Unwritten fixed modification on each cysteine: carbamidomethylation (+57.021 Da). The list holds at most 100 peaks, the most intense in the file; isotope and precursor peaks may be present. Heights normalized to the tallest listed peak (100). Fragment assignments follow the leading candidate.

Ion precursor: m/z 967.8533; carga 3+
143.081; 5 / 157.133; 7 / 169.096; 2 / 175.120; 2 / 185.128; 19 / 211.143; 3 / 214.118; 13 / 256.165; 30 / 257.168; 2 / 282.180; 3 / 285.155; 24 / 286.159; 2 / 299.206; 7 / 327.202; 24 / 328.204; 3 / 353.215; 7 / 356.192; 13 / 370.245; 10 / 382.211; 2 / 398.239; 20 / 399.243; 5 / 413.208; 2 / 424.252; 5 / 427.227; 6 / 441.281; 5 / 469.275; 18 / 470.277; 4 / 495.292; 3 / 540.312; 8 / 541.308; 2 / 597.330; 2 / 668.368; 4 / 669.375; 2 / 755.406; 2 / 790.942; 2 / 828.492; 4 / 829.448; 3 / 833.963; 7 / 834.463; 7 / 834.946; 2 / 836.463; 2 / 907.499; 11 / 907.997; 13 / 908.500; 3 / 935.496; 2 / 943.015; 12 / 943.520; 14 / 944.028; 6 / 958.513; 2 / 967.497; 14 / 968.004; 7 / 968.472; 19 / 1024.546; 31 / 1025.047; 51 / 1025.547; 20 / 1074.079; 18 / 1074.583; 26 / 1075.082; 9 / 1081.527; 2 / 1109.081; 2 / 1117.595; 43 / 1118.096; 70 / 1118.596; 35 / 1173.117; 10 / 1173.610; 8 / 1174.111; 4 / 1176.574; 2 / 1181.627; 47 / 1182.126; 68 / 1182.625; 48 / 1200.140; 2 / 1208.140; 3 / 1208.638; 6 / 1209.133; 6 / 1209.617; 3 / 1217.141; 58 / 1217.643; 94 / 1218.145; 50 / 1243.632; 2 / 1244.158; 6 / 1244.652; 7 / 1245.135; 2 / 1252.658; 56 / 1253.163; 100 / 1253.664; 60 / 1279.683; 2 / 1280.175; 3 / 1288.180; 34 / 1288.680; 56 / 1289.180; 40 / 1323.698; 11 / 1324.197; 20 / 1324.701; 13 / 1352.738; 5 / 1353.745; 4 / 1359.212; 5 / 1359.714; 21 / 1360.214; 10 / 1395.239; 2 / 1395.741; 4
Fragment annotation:
143.08: AA internal
157.13: LA-CO internal
175.12: y_1
185.13: LA internal
211.14: PL internal
214.12: AAA internal
282.18: PLA internal
285.16: AAAA internal
286.16: AAAA internal isotope
668.37: y_14-NH3++
828.49: y_8
833.96: y_17++
834.46: y_17++ isotope
907.50: y_18++
908.00: y_18++ isotope
908.50: y_18++ 2nd isotope
943.02: y_19++
943.52: y_19++ isotope
944.03: y_19++ 2nd isotope
1024.55: y_20++
1025.05: y_20++ isotope
1025.55: y_20++ 2nd isotope
1074.08: y_21++
1074.58: y_21++ isotope
1075.08: y_21++ 2nd isotope
1109.08: y_22-NH3++
1117.60: y_22++
1118.10: y_22++ isotope
1118.60: y_22++ 2nd isotope
1173.12: y_23-NH3++
1173.61: y_23-NH3++ isotope
1174.11: y_23-NH3++ 2nd isotope
1181.63: y_23++
1182.13: y_23++ isotope
1182.63: y_23++ 2nd isotope
1208.14: y_24-H2O++
1208.64: y_24-NH3++
1209.13: y_24-NH3++ isotope
1217.14: y_24++
1217.64: y_24++ isotope
1218.15: y_24++ 2nd isotope
1244.16: y_25-NH3++
1244.65: y_25-NH3++ isotope
1252.66: y_25++
1253.16: y_25++ isotope
1253.66: y_25++ 2nd isotope
1288.18: y_26++
1288.68: y_26++ isotope
1289.18: y_26++ 2nd isotope
1323.70: y_27++
1324.20: y_27++ isotope
1324.70: y_27++ 2nd isotope
1352.74: y_14
1353.75: y_14 isotope
1359.21: y_28++
Potential peptides:
#1 [Acetyl]-AAAAAAAQSVYAFSARPLAGGEPVSLGSLR: probable, 90%
Mods: acetylation on the N-terminus
Chemical formula: C128H205N37O40
Calculated monoisotopic mass: 2900.5145 Da
Precursor error: +8.1 ppm
Share of listed intensity explained: 82%
Source protein: Glutathione peroxidase 1 (GPX1, P07203)
Location: 7-36
Protein's organism: Homo sapiens
Observed mass: 2900.538 Da

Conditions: The analysed material came from Homo sapiens. Peptides were fragmented with HCD.